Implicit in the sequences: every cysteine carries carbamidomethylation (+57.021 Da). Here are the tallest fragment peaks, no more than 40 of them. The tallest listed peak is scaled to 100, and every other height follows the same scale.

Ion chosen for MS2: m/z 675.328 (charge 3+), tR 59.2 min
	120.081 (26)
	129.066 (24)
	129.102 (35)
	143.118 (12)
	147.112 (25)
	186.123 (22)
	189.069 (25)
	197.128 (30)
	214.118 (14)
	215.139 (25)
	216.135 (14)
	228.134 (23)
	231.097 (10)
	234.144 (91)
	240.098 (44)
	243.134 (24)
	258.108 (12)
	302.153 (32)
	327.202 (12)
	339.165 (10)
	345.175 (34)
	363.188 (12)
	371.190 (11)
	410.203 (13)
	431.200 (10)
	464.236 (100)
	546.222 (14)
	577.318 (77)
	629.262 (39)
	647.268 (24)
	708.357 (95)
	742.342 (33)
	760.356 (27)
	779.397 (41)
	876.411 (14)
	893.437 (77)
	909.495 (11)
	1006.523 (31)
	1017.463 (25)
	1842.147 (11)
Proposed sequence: MGLEDTLEQLNAMITESK selected as M+1, probable
Modifications: none | Elemental formula: C84H143N21O32S2 | Intensity explained: 87% | Bond coverage: 15 of 17 | Source protein: Kinetochore protein NDC80 homolog (NDC80, O14777) | Residues: 480-497 | Organism: Homo sapiens | Stretches of unproven order: M1-G2, E8-Q9
Peak identities:
* 147.11 = y1
* 234.14 = y2
* 363.19 = y3
* 464.24 = y4
* 577.32 = y5
* 708.36 = y6
* 779.40 = y7
* 893.44 = y8
* 1006.52 = y9
* 189.07 = b2
* 302.15 = b3
* 431.20 = b4
* 546.22 = b5
* 647.27 = b6
* 760.36 = b7
* 1017.46 = b9
* 129.10 = y1-H2O
* 216.14 = y2-H2O
* 345.18 = y3-H2O
* 876.41 = y8-NH3
* 629.26 = b6-H2O
* 742.34 = b7-H2O
* 197.13 = internal TL-H2O
* 215.14 = internal TL
* 228.13 = internal LN
* 231.10 = internal TE
* 240.10 = internal EQ-H2O
* 243.13 = internal LE
* 258.11 = internal EQ
* 371.19 = internal LEQ

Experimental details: The sample comes from Homo sapiens. Protein cleavage by trypsin. Tandem mass spectra were obtained by HCD.